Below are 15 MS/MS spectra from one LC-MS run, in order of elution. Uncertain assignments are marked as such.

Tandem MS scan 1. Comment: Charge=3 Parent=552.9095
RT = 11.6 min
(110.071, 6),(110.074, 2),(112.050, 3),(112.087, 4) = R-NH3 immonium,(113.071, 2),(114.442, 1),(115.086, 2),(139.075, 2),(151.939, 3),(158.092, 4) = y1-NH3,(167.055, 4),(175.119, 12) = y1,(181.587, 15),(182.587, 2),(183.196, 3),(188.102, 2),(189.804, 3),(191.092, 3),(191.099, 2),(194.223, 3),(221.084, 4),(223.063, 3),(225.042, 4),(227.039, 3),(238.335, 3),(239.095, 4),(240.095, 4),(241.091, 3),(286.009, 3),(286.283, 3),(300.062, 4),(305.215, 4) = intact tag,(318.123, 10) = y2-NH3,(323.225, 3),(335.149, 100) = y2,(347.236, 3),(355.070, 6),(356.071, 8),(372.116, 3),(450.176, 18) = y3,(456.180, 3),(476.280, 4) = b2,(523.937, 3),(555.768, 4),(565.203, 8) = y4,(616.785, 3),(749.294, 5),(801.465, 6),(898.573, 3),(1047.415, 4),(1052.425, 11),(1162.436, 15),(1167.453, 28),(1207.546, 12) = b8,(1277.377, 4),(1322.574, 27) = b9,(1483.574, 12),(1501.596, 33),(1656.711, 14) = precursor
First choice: (tmtpro)-GNC(cam)NRGEN(deam)DC(cam)R 0.99
Mods: a TMTpro tag on the N-terminus, carbamidomethylation on C3, deamidation on N8 and carbamidomethylation on C10 | Chemical formula: C55[13C]7H102N22[15N]2O25S2 | Matched intensity: 46% | Protein match: Muscleblind-like protein 1 (Mbnl1, Q9JKP5) | Residues: 190-200

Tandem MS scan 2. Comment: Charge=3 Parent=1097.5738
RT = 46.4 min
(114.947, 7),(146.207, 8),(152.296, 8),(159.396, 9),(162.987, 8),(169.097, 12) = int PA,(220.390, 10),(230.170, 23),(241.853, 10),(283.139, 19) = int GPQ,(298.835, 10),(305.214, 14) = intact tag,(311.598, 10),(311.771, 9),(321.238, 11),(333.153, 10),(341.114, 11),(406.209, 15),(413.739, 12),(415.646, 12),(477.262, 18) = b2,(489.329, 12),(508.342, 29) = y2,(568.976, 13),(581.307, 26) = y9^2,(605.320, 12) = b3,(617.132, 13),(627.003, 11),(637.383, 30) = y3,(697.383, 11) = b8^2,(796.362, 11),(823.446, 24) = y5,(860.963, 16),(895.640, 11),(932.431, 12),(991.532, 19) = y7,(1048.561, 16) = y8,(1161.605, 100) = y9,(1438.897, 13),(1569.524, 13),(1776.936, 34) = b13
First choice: (tmtpro)-GDQGP(ox)K(tmtpro)GETGPAGPQGAP(ox)GPAGEEGK(tmtpro) 0.35

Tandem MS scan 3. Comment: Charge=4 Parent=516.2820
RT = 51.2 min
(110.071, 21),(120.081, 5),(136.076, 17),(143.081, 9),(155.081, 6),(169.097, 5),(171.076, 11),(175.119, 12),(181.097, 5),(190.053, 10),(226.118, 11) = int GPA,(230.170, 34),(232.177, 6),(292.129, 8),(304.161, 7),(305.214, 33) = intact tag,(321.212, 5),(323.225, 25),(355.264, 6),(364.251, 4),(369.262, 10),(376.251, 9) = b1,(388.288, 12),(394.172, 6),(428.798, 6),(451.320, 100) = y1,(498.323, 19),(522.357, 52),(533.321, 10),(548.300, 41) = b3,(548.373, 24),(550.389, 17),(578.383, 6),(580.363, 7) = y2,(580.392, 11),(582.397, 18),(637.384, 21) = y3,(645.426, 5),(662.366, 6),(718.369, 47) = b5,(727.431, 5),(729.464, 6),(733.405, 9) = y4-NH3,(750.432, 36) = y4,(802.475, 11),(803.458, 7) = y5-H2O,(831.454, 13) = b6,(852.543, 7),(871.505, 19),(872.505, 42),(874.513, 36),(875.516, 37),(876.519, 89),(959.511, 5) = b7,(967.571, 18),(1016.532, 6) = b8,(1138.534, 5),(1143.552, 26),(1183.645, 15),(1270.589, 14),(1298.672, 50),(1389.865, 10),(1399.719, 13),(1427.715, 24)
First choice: (tmtpro)-AGDP(ox)GLQGPAGAP(ox)GEK(tmtpro) 0.75

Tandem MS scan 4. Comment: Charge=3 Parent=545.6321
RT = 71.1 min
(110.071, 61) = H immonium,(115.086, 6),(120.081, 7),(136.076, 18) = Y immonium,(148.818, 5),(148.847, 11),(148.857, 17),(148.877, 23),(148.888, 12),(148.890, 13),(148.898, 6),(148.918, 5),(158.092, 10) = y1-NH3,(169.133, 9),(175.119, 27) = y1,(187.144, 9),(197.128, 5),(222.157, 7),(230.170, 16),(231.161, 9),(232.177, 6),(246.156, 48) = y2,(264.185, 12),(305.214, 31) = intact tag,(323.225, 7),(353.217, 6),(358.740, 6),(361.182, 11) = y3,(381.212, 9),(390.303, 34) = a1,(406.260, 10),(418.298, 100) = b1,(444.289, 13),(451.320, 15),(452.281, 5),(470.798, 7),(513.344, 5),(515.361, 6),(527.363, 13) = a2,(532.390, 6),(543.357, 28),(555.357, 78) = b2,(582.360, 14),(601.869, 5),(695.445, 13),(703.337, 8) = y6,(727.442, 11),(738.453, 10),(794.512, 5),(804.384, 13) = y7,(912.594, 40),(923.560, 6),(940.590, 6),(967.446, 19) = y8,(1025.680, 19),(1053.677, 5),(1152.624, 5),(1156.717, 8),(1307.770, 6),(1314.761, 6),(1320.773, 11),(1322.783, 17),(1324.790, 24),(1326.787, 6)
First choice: (tmtpro)-IHLYTLNDN(deam)AR 0.99
Mods: a TMTpro tag on the N-terminus and deamidation on N9 | Chemical formula: C66[13C]7H116N18[15N]2O22 | Matched intensity: 47% | Protein match: Fibronectin (Fn1, P11276) | Residues: 1971-1981

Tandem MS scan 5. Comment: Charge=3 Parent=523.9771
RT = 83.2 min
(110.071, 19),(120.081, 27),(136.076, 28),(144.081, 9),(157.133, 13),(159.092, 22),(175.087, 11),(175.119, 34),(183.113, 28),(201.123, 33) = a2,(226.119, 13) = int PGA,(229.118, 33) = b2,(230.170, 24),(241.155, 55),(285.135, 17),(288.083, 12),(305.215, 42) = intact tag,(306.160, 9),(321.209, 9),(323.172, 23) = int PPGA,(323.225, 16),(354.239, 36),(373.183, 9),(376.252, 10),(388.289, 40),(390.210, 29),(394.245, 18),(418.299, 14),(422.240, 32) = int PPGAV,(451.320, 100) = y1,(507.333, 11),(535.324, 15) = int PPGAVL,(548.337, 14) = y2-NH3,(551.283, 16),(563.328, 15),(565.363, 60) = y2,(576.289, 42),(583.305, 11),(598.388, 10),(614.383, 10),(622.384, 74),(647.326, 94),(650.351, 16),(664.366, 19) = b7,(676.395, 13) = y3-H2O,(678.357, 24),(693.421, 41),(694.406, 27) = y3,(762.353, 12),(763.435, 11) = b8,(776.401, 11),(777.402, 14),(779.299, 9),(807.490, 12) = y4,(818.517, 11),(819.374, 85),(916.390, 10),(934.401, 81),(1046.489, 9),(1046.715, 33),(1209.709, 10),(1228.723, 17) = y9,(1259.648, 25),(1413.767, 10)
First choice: IDIPPGAVLENK(tmtpro) 0.99
Mods: a TMTpro tag on K12 | Chemical formula: C65[13C]7H121N15[15N]2O21 | Matched intensity: 28% | Protein match: UTP--glucose-1-phosphate uridylyltransferase (Ugp2, Q91ZJ5) | Residues: 486-497

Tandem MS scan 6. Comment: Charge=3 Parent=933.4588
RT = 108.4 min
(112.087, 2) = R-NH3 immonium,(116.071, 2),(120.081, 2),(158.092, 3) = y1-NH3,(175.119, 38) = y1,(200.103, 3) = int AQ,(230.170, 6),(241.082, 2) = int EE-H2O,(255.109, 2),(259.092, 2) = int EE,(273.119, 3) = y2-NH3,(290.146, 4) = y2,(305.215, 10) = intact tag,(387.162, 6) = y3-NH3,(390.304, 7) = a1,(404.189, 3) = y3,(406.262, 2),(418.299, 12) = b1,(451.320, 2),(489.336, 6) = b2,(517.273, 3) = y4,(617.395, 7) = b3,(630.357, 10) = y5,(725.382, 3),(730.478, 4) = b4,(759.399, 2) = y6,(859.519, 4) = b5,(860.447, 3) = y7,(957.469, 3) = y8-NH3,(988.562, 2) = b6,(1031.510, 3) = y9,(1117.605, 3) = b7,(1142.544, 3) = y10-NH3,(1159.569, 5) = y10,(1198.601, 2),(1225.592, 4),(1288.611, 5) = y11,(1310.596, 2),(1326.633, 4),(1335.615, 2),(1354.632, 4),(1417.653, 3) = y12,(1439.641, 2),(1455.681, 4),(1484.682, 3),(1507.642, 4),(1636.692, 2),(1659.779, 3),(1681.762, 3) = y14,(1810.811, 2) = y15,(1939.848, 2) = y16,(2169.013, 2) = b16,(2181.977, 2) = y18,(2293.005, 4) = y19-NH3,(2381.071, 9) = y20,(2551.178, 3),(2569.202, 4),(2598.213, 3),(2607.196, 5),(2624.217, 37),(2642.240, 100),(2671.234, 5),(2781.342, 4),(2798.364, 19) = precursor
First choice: (tmtpro)-IAQLEEELEEEQGNTELINDR + a sodium ion in place of a proton (+21.982 Da) (site open) 0.90
Protein match: Myosin-9 (Myh9, Q8VDD5) | Residues: 1731-1751

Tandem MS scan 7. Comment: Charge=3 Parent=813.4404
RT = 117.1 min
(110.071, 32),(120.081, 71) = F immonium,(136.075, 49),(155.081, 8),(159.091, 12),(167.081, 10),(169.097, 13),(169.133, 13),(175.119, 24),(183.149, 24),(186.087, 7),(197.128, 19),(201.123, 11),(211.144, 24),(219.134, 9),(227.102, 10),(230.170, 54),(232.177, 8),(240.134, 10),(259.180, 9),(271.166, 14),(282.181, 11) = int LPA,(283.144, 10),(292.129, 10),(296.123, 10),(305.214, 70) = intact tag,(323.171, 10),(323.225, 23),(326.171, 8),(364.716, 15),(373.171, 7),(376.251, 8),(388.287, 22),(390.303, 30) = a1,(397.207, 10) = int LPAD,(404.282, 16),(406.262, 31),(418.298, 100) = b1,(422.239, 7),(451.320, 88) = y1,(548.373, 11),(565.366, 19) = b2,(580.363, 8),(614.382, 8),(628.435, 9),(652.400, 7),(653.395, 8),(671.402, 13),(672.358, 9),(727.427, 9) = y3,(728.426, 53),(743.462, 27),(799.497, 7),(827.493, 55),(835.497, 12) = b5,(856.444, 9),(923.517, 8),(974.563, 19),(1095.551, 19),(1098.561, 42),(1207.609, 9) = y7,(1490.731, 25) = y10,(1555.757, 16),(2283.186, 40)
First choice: (tmtpro)-LFVGNLPADITEDEFK(tmtpro) with a sodium ion in place of a proton (+21.982 Da); the site is not settled 0.40

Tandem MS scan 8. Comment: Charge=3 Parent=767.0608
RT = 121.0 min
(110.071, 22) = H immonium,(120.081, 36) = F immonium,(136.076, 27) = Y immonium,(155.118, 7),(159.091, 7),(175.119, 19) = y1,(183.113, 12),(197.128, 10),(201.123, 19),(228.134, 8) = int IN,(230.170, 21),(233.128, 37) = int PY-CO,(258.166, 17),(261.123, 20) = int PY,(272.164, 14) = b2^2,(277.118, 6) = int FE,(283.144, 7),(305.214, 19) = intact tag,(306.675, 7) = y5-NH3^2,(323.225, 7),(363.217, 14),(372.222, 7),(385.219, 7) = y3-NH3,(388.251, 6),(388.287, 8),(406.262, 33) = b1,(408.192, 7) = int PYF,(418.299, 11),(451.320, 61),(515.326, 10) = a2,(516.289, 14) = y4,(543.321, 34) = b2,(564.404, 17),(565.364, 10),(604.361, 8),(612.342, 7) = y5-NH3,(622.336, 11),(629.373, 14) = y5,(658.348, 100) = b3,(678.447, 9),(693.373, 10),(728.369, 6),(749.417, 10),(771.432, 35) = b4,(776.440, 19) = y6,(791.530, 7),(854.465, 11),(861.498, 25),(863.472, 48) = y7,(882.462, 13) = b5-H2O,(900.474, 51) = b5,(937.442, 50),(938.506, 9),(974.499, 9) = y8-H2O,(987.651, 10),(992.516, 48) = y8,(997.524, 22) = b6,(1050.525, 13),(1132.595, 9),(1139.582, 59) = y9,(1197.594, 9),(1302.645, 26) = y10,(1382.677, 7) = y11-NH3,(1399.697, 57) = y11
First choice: (tmtpro)-THN(deam)LEPYFESFINNLR 0.99
Mods: a TMTpro tag on the N-terminus and deamidation on N3 | Chemical formula: C99[13C]7H156N24[15N]2O31 | Matched intensity: 66% | Protein match: Keratin, type II cytoskeletal 1 (KRT1, P04264) | Residues: 224-239

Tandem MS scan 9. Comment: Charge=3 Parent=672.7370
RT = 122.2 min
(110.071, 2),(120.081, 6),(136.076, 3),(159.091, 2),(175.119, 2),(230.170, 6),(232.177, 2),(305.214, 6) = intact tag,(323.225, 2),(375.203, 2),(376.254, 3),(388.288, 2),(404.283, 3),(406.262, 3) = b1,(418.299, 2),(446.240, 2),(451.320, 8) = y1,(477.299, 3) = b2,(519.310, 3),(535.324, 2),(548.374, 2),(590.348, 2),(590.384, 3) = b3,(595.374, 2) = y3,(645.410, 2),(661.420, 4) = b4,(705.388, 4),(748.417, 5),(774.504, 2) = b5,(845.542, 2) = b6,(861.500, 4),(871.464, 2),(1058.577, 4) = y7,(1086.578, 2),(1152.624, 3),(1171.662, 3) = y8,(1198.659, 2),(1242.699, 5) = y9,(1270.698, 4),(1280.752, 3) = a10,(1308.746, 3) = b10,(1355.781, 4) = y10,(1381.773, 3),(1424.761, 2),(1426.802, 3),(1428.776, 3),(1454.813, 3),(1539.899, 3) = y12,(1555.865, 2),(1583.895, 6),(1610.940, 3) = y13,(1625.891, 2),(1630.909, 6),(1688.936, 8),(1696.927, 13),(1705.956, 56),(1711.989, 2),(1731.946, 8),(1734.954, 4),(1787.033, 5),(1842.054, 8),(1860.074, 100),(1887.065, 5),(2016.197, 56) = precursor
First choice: (tmtpro)-TALALAIAQELGSK(tmtpro) with a sodium ion in place of a proton (+21.982 Da); the site is not settled 0.40

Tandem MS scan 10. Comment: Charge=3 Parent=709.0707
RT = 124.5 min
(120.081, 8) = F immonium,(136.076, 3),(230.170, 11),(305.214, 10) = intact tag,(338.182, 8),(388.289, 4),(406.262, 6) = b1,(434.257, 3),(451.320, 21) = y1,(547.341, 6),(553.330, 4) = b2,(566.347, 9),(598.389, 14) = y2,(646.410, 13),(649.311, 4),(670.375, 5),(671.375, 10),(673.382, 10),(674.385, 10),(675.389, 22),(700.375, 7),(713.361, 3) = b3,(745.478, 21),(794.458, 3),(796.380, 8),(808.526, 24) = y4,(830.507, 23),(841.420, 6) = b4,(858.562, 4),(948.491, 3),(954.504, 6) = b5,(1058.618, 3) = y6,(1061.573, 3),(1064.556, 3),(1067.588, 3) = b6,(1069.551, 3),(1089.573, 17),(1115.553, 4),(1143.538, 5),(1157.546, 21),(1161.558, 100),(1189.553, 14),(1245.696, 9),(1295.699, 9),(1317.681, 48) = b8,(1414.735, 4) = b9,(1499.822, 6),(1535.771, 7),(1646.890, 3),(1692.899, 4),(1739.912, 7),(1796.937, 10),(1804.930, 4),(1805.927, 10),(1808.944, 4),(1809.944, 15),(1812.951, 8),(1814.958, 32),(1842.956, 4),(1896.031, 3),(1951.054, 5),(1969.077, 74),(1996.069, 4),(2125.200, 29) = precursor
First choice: (tmtpro)-TFC(cam)QLILDPIFK(tmtpro) with a sodium ion in place of a proton (+21.982 Da) (unlocalised) 0.90
Protein match: Elongation factor 2 (Eef2, P58252) | Residues: 288-299

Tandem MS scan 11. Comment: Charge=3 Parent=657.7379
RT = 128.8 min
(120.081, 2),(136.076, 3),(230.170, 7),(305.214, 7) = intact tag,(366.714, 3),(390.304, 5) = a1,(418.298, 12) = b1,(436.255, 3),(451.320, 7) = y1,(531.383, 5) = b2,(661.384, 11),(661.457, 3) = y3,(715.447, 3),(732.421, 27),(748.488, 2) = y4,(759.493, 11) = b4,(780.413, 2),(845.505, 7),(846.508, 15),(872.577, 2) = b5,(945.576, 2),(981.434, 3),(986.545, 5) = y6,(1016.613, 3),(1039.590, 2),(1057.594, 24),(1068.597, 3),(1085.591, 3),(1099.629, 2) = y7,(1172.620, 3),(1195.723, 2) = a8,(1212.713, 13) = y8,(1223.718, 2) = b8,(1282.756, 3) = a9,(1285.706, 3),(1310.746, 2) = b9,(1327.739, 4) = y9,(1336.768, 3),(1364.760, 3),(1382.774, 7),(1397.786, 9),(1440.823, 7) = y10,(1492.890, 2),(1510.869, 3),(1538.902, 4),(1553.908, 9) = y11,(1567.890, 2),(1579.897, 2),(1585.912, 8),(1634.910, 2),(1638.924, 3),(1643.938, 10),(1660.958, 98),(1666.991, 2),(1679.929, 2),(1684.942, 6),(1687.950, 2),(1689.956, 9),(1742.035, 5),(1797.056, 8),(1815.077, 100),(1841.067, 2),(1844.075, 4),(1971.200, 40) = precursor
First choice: (tmtpro)-IILDLISESPIK(tmtpro), carrying a sodium ion in place of a proton (+21.982 Da) at an undetermined site 0.90
Protein match: Heterogeneous nuclear ribonucleoprotein K (Hnrnpk, P61979) | Residues: 208-219

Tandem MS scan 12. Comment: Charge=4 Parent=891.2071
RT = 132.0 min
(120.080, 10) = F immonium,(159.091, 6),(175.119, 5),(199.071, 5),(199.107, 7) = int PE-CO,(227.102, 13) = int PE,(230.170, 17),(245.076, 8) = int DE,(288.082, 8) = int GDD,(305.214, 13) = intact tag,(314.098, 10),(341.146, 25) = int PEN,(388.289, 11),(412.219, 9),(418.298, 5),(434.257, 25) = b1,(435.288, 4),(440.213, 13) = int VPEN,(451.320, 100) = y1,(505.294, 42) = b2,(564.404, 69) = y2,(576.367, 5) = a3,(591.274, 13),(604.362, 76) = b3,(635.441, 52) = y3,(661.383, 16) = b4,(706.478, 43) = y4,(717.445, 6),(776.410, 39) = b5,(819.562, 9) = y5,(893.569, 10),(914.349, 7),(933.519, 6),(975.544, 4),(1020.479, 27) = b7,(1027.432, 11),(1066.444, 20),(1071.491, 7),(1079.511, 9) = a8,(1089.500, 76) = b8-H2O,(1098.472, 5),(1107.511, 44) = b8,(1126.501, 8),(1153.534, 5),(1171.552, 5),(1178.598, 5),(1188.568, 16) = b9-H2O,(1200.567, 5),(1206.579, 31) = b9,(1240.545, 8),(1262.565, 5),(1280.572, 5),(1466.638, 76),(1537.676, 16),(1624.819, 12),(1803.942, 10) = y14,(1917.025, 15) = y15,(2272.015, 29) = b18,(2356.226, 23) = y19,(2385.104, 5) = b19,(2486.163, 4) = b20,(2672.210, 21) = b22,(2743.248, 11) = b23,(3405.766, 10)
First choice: (tmtpro)-EAVGDDESVPENVLNFDDLTADALAALK(tmtpro), carrying a sodium ion in place of a proton (+21.982 Da) at an undetermined site 0.90
Protein match: Serine--tRNA ligase, cytoplasmic (Sars1, P26638) | Residues: 72-99

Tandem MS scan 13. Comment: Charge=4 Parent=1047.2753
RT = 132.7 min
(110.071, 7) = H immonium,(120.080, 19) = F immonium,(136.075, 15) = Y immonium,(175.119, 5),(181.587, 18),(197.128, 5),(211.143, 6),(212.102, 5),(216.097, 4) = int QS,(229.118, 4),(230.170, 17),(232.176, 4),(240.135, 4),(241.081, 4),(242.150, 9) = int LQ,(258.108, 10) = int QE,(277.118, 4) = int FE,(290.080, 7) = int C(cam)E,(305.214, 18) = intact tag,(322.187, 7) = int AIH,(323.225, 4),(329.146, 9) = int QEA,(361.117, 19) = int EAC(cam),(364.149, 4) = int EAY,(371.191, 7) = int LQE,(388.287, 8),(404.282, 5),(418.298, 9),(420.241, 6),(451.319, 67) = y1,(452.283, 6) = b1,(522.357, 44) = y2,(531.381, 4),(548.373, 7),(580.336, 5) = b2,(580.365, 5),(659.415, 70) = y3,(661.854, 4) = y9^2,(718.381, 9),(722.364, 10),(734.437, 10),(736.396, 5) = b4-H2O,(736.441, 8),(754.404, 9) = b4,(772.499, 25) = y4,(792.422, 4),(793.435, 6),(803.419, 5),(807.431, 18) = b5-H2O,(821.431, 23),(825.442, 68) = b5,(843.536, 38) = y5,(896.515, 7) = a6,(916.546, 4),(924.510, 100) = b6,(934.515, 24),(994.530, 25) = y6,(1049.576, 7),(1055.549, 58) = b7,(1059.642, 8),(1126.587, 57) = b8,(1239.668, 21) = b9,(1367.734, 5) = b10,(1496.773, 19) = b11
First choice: (tmtpro)-FQSSAVMALQEAC(cam)EAYLVGLFEDTNLC(triox)AIHAK(tmtpro) 0.90
Mods: a TMTpro tag on the N-terminus, carbamidomethylation on C13, trioxidation on C27 and a TMTpro tag on K32 | Chemical formula: C171[13C]14H291N41[15N]4O58S3 | Matched intensity: 77%

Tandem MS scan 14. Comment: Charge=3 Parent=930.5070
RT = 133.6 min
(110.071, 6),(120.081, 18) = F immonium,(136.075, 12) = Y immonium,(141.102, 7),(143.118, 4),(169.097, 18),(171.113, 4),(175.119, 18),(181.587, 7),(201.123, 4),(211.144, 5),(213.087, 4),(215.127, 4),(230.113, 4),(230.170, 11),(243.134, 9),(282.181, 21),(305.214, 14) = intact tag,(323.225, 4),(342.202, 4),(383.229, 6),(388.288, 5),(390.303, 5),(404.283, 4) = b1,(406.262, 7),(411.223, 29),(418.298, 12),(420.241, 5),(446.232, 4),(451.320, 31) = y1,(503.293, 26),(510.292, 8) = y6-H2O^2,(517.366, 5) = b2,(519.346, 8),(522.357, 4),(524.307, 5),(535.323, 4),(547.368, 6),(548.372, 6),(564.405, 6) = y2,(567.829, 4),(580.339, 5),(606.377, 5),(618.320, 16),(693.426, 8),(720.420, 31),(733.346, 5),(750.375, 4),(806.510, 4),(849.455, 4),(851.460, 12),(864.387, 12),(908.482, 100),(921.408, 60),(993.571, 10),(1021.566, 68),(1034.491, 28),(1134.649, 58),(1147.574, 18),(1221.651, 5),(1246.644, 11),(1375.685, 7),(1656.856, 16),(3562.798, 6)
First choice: (tmtpro)-VLRQYFDINNSPSEEQIK(tmtpro) at M+1 0.50; (tmtpro)-VLRQYFDIN(deam)NSPSEEQIK(tmtpro) 0.10; (tmtpro)-VLRQYFDINN(deam)SPSEEQIK(tmtpro) 0.10

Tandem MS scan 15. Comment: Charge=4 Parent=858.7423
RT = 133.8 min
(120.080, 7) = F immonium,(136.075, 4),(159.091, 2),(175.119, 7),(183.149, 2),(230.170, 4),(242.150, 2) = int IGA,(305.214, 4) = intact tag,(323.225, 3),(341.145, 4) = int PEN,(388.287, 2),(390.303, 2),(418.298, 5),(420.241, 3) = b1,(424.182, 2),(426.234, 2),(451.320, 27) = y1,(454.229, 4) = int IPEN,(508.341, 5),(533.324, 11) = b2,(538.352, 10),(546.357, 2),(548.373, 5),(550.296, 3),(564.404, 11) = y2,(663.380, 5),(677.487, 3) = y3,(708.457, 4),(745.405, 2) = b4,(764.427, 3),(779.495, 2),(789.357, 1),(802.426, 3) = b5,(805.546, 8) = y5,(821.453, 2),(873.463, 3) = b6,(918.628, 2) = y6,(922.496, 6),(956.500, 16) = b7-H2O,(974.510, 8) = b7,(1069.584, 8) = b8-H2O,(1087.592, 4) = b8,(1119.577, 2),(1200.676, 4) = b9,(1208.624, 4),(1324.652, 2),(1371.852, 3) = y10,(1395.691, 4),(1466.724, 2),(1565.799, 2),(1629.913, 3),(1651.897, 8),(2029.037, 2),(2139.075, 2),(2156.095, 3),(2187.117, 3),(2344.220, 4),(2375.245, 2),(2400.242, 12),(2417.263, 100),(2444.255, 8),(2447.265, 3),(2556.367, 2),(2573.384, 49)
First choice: (tmtpro)-DIPN(deam)GATLLVGGFGLC(cam)GIPENLIGALLK(tmtpro) 0.95
Mods: a TMTpro tag on the N-terminus, deamidation on N4, carbamidomethylation on C16 and a TMTpro tag on K28 | Chemical formula: C144[13C]14H261N33[15N]4O44S | Matched intensity: 32% | Protein match: Succinyl-CoA:3-ketoacid coenzyme A transferase 1, mitochondrial (Oxct1, Q9D0K2) | Residues: 52-79

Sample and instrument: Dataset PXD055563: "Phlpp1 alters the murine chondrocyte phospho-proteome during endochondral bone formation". Material from Mus musculus was analysed. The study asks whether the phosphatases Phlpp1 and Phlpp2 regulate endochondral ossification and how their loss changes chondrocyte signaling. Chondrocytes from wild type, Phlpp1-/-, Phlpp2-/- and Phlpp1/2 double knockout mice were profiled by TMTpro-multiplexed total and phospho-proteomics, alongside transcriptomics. Experimental condition: material: chondrocytes; extract: total protein (unenriched); fraction: 08. The sample was digested using trypsin. Instrument of acquisition: Orbitrap Fusion Lumos.